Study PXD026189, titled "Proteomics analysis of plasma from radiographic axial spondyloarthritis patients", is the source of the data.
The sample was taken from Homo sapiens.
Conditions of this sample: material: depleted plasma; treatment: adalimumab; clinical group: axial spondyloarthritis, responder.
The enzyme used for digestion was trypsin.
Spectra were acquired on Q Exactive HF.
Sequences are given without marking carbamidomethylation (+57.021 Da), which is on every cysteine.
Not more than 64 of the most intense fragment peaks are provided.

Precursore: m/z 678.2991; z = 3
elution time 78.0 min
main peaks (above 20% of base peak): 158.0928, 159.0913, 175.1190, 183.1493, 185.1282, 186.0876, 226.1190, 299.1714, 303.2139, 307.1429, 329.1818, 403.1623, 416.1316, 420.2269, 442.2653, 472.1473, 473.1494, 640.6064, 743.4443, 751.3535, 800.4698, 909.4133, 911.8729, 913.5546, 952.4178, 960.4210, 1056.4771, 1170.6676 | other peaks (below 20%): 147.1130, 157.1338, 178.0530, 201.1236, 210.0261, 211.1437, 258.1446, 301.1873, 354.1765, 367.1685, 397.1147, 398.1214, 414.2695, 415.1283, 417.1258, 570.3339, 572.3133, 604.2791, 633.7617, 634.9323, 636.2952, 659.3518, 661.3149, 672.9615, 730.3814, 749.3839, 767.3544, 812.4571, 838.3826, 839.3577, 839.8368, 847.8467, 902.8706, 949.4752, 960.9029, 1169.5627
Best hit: none found